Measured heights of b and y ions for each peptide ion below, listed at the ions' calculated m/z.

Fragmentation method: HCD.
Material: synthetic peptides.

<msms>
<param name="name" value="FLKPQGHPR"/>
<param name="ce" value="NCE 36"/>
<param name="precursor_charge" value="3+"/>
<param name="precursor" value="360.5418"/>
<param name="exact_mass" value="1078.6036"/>
<peak_mz>691.363 594.311 466.252 410.233 409.231 346.185 336.197 297.659 272.172 261.160 205.119 175.119</peak_mz>
<rel_int>100.0 52.0 55.0 6.0 9.0 26.0 2.0 2.0 55.0 2.0 2.0 25.0</rel_int>
<assignment>"y6" "y5" "y4" "y7^2" "y3" "y6^2" "b6^2" "y5^2" "y2" "b2" "y3^2" "y1"</assignment>
</msms>

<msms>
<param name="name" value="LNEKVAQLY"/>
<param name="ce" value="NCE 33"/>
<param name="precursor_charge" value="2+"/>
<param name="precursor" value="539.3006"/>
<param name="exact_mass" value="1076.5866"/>
<peak_mz>964.510 896.520 850.467 783.436 721.424 655.377 584.340 494.261 485.272 448.764 423.224 392.222 357.177 328.192 295.165 228.134 182.081</peak_mz>
<rel_int>11.0 14.0 14.0 75.0 11.0 23.0 24.0 2.0 9.0 1.0 3.0 8.0 14.0 3.0 39.0 26.0 100.0</rel_int>
<assignment>"y8" "b8" "y7" "b7" "y6" "b6" "b5" "y4" "b4" "b8^2" "y3" "b7^2" "b3" "b6^2" "y2" "b2" "y1"</assignment>
</msms>

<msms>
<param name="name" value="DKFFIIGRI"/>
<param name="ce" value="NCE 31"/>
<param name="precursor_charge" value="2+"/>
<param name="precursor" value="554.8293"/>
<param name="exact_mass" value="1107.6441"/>
<peak_mz>865.529 718.461 651.350 571.393 538.266 497.316 489.282 458.309 391.198 345.224 288.203 244.129 132.102</peak_mz>
<rel_int>100.0 98.0 6.0 47.0 10.0 12.0 5.0 38.0 34.0 20.0 1.0 40.0 3.0</rel_int>
<assignment>"y7" "y6" "b5" "y5" "b4" "y8^2" "b8^2" "y4" "b3" "y3" "y2" "b2" "y1"</assignment>
</msms>

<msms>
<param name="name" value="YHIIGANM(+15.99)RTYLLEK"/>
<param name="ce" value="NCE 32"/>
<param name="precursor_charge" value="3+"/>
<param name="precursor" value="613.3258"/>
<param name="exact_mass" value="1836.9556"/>
<peak_mz>1311.673 769.424 725.369 712.882 668.827 656.340 655.356 587.295 527.298 502.324 414.214 389.239 301.130 276.155 147.113</peak_mz>
<rel_int>4.0 44.0 6.0 38.0 6.0 19.0 1.0 4.0 2.0 1.0 32.0 8.0 100.0 10.0 25.0</rel_int>
<assignment>"y11" "y13^2" "b12^2" "y12^2" "b11^2" "y11^2" "b6" "b10^2" "b4" "y4" "b3" "y3" "b2" "y2" "y1"</assignment>
</msms>

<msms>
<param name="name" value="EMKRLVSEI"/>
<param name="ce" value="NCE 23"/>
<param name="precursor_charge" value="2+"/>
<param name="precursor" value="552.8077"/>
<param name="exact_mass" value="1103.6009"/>
<peak_mz>973.514 844.525 757.439 716.430 658.370 545.286 488.286 487.260 422.766 348.177 261.145 261.090 132.102</peak_mz>
<rel_int>28.0 27.0 60.0 19.0 9.0 14.0 56.0 100.0 15.0 31.0 9.0 9.0 20.0</rel_int>
<assignment>"b8" "y7" "b6" "y6" "b5" "b4" "y8^2" "b8^2" "y7^2" "y3" "y2" "b2" "y1"</assignment>
</msms>

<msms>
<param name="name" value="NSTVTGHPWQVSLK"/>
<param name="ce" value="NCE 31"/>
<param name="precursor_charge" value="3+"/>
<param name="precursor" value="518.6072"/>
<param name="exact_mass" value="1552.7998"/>
<peak_mz>1152.616 1051.568 994.547 857.488 760.435 720.386 676.870 626.346 576.812 574.356 526.288 497.777 446.297 429.248 347.229 303.130 260.197 202.082 147.113</peak_mz>
<rel_int>9.0 7.0 4.0 100.0 13.0 21.0 55.0 65.0 96.0 10.0 17.0 20.0 9.0 52.0 15.0 3.0 8.0 25.0 17.0</rel_int>
<assignment>"y10" "y9" "y8" "y7" "y6" "y13^2" "y12^2" "y11^2" "y10^2" "y5" "y9^2" "y8^2" "y4" "y7^2" "y3" "b3" "y2" "b2" "y1"</assignment>
</msms>

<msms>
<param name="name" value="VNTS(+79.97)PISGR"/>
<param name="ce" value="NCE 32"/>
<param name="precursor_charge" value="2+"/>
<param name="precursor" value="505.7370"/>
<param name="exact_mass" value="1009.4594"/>
<peak_mz>911.398 797.355 779.333 696.308 319.172 315.166 232.140 214.119 175.119</peak_mz>
<rel_int>10.0 29.0 4.0 30.0 5.0 24.0 27.0 100.0 20.0</rel_int>
<assignment>"y8" "y7" "b7" "y6" "y3" "b3" "y2" "b2" "y1"</assignment>
</msms>

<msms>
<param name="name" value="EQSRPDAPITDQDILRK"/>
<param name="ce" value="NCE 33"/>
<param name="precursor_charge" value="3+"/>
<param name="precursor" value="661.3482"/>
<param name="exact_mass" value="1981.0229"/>
<peak_mz>1210.570 1198.679 1101.626 1095.543 994.495 988.542 918.466 887.495 881.411 862.968 784.358 772.468 741.402 713.321 644.409 635.362 599.843 548.275 529.382 501.242 497.751 494.775 444.251 441.209 416.298 392.683 386.737 357.164 345.140 303.214 265.195 258.108 147.113</peak_mz>
<rel_int>6.0 3.0 9.0 2.0 22.0 60.0 4.0 35.0 2.0 8.0 100.0 34.0 3.0 37.0 31.0 2.0 7.0 3.0 23.0 6.0 3.0 11.0 6.0 34.0 12.0 11.0 8.0 1.0 2.0 7.0 3.0 3.0 4.0</rel_int>
<assignment>"b11" "y10" "y9" "b10" "b9" "y8" "b16^2" "y7" "b8" "y15^2" "b7" "y6" "y13^2" "b6" "y5" "y11^2" "y10^2" "b10^2" "y4" "b4" "b9^2" "y8^2" "y7^2" "b8^2" "y3" "b7^2" "y6^2" "b6^2" "b3" "y2" "y4^2" "b2" "y1"</assignment>
</msms>

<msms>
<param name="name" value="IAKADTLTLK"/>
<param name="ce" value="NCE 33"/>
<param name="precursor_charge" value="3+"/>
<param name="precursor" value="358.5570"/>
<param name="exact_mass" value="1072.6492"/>
<peak_mz>889.535 814.467 761.440 713.419 690.403 600.335 575.376 499.287 480.790 474.329 445.271 384.261 361.245 313.223 260.197 250.147 185.128 181.126 147.113</peak_mz>
<rel_int>2.0 1.0 86.0 1.0 23.0 15.0 28.0 6.0 9.0 19.0 24.0 6.0 74.0 3.0 55.0 1.0 16.0 1.0 100.0</rel_int>
<assignment>"y8" "b8" "y7" "b7" "y6" "b6" "y5" "b5" "y9^2" "y4" "y8^2" "b4" "y3" "b3" "y2" "b5^2" "b2" "y3^2" "y1"</assignment>
</msms>

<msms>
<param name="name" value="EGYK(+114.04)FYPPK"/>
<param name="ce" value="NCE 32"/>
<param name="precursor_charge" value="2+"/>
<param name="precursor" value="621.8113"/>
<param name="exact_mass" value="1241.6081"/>
<peak_mz>1056.551 902.404 893.488 739.341 651.350 592.273 528.779 504.282 447.248 341.218 244.166 187.071 147.113</peak_mz>
<rel_int>1.0 4.0 6.0 1.0 11.0 1.0 2.0 11.0 2.0 100.0 34.0 1.0 7.0</rel_int>
<assignment>"y7" "b6" "y6" "b5" "y5" "b4" "y7^2" "y4" "y6^2" "y3" "y2" "b2" "y1"</assignment>
</msms>

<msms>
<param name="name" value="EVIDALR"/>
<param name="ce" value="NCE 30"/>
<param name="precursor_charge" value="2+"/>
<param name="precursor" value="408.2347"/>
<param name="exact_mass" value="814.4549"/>
<peak_mz>686.420 587.351 474.267 359.240 294.179 288.203 229.118 175.119</peak_mz>
<rel_int>3.0 65.0 100.0 48.0 4.0 10.0 17.0 28.0</rel_int>
<assignment>"y6" "y5" "y4" "y3" "y5^2" "y2" "b2" "y1"</assignment>
</msms>

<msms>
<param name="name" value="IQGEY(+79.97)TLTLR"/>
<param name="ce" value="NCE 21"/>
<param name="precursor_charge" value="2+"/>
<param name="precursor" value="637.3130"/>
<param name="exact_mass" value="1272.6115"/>
<peak_mz>1032.476 975.455 885.375 846.412 671.244 603.382 580.771 516.742 502.335 428.214 389.251 299.171 288.203 242.150 175.119</peak_mz>
<rel_int>100.0 3.0 1.0 7.0 2.0 2.0 32.0 6.0 1.0 4.0 4.0 4.0 3.0 60.0 3.0</rel_int>
<assignment>"y8" "y7" "b7" "y6" "b5" "y5" "y9^2" "y8^2" "y4" "b4" "y3" "b3" "y2" "b2" "y1"</assignment>
</msms>